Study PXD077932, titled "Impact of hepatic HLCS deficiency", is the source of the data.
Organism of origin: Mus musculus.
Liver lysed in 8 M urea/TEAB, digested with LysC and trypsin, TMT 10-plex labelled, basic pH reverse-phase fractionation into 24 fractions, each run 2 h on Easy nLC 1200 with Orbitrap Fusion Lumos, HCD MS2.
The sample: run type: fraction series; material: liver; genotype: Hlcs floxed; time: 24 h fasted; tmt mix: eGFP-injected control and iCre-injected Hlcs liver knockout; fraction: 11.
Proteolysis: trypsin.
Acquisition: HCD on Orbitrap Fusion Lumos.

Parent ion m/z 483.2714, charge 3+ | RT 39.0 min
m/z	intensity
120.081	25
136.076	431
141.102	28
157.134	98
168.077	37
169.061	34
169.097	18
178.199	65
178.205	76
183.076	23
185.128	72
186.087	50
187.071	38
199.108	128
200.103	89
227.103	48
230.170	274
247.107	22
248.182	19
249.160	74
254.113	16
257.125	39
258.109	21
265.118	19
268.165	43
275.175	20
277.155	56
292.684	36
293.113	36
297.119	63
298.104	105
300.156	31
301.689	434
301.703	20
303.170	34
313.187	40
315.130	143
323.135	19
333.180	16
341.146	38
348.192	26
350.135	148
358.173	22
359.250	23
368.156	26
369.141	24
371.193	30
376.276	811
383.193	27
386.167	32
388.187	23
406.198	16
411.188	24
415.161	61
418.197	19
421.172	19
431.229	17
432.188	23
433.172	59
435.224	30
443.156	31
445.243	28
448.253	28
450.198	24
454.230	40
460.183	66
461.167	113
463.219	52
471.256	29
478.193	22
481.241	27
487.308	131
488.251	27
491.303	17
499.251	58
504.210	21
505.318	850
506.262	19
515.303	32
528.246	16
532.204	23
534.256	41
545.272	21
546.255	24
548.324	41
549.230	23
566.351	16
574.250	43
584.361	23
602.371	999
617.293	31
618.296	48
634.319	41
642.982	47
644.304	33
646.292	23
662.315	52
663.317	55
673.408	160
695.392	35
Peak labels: 376.28 y1, 505.32 y2, 602.37 y3, 301.69 y3(2+), 673.41 y4, 185.13 b2, 313.19 b3, 499.25 b5, 662.32 b6, 359.25 y1-NH3, 487.31 y2-H2O, 584.36 y3-H2O, 292.68 y3-H2O(2+), 481.24 b5-H2O, 644.30 b6-H2O, 157.13 a2, 471.26 a5, 634.32 a6, 141.10 internal-AP-CO, 169.06 internal-GE-H2O, 169.10 internal-AP, 186.09 internal-QG, 187.07 internal-GE, 199.11 internal-PE-CO, 200.10 internal-AQ, 227.10 internal-PE, 249.16 internal-YI-CO, 257.13 internal-AQG, 265.12 internal-EY-CO, 277.16 internal-YI, 293.11 internal-EY, 297.12 internal-QGE-H2O, 315.13 internal-QGE, 348.19 internal-YIA, 350.14 internal-GEY, 386.17 internal-AQGE, 388.19 internal-EYI-H2O, 406.20 internal-EYI, 445.24 internal-YIAP, 463.22 internal-GEYI, 478.19 internal-QGEY, 136.08 Imm-Y, 230.17 cleaved tag
Candidate sequences:
  LAQGEYIAPEK[TMT6plex] | 0.99
PTMs: a TMT 6/10/11-plex tag on K11 | Molecular formula: C63[13C]4H107N14[15N]O20 | Monoisotopic mass: 1446.7921 Da | Error: +0.2 ppm | Matched intensity: 75% | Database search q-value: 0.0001 | Stretches of unproven order: L1-A2, G4-E5